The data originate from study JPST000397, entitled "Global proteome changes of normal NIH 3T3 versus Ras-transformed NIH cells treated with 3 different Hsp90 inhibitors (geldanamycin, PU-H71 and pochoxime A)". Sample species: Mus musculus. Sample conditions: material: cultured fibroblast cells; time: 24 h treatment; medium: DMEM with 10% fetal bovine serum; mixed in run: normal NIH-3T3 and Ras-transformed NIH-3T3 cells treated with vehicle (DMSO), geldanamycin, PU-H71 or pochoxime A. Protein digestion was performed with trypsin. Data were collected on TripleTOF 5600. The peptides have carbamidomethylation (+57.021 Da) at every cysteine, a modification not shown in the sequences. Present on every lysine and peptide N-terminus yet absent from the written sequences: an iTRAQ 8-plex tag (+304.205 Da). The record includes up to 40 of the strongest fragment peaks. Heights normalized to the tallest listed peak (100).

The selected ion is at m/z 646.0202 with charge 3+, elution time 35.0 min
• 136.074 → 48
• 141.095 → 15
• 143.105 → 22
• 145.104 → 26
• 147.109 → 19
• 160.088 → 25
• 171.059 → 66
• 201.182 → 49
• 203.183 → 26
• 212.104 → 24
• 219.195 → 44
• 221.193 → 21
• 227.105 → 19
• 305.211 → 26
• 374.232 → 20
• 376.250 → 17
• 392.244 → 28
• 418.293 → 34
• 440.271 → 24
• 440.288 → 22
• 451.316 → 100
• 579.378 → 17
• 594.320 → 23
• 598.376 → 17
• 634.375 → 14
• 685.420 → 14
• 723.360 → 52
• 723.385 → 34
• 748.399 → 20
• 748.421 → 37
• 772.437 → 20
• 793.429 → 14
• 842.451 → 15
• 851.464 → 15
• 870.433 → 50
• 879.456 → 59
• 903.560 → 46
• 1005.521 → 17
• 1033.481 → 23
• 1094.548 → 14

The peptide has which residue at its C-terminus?
Residue: lysine (K).

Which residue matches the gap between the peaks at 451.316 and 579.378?
Gap 128.062: glutamine (Q), residue mass 128.059.

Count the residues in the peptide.
Its length is 11 residues.

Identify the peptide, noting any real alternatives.
SMAEFYPNLQK (confidence 0.99)

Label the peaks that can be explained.
ion	m/z
y1	451.316
y2	579.378
y5	903.560
b1	392.244
b3	594.320
b4	723.360
b5	870.433
b6	1033.481
Y immonium	136.074
whole tag	305.211

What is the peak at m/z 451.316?
The peak at m/z 451.316 is assigned to y1, which represents the last residue (K), charge 1+.

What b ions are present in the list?
b1, b3, b4, b5 and b6.